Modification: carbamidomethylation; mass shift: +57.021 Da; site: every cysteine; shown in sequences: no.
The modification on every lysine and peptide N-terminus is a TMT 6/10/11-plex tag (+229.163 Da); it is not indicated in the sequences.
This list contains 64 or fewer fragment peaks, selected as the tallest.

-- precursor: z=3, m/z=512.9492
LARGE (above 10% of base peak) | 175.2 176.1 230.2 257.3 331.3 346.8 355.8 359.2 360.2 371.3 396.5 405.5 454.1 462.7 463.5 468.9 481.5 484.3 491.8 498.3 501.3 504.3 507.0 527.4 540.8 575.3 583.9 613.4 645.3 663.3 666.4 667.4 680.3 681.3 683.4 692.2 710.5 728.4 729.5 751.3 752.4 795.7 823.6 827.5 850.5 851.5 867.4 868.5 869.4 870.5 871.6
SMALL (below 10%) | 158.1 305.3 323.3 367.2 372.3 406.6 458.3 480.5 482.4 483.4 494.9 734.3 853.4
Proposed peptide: HANGTVDEIPVR (prob. 0.99)
Mods: only the fixed ones
Theoretical neutral mass: 1535.8259 Da
Intensity explained: 29%
Backbone bonds with an ion: 8 of 11
Measured neutral mass: 1535.826 Da
Fragment matches: 175.2 -> y1, 305.3 -> b4^2, 355.8 -> b5^2 or y6-H2O^2, 367.2 -> b1, 371.3 -> y3, 372.3 -> y3 13C, 396.5 -> b6-H2O^2, 405.5 -> b6^2 or y7-H2O^2, 462.7 -> b7^2, 484.3 -> y4, 507.0 -> precursor-H2O^3, 527.4 -> b8^2, 583.9 -> b9^2, 613.4 -> y5, 710.5 -> b5, 728.4 -> y6, 729.5 -> y6 13C, 827.5 -> y7

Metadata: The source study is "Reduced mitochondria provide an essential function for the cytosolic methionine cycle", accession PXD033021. The sample comes from Paratrimastix pyriformis. Sample details: material: cells; tmt channels: differential centrifugation subcellular fractions (LOPIT). Protein digestion was performed with trypsin. Note that the data were acquired on Orbitrap Fusion with CID fragmentation. Fragment masses are of low resolution, good to about 0.5 m/z.